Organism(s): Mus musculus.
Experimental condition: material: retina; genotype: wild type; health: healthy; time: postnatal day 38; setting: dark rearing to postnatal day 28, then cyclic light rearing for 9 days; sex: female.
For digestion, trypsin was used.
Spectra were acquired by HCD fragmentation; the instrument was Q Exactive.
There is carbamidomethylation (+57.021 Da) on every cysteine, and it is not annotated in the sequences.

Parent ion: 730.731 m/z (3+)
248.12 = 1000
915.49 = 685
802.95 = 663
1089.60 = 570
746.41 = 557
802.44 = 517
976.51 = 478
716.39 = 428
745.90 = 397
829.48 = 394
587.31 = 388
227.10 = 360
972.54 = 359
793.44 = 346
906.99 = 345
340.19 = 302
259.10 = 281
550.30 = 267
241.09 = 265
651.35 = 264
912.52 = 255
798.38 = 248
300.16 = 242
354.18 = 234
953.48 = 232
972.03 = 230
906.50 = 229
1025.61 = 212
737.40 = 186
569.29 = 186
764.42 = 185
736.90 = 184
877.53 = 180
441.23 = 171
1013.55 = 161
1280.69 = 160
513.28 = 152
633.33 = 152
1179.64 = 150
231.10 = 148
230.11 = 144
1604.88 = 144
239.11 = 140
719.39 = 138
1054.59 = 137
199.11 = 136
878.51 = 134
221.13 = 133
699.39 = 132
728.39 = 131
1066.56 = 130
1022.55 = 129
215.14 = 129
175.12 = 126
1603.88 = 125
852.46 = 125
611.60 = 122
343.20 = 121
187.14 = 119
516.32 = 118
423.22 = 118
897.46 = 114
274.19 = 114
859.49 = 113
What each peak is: y2 (248.12) | y5 (587.31) | b3 (300.16) | b5 (550.30) | b6 (651.35) | b13++ (745.90) | b14 (1603.88) | b14++ (802.44) | b16++ (915.49) | b17++ (972.03) | b18++ (1022.55) | y2-H2O (230.11) | y2-NH3 (231.10) | y3-H2O (343.20) | y5-H2O (569.29) | b6-H2O (633.33) | b13-H2O++ (736.90) | b14-H2O++ (793.44) | b16-H2O++ (906.50) | b16-NH3++ (906.99) | b18-H2O++ (1013.55) | internal TL-CO (187.14) | internal PE-CO (199.11) | internal TL (215.14) | internal PE (227.10) | internal HT (239.11) | internal EIP (340.19) | internal PELT (441.23) | internal NREI (513.28) | b13-H2O++ 13C (737.40) | b13++ 13C (746.41) | b14++ 13C (802.95) | b17++ 13C (972.54) | b14 13C (1604.88)
ID: EGIIHTLIVDNREIPELTQ
Confidence: 99%
Intensity explained: 61% | Measured neutral mass: 2189.171 Da | Order not fixed by the main ion series: E1-I3, I4-H5, L7-E13, P15-E16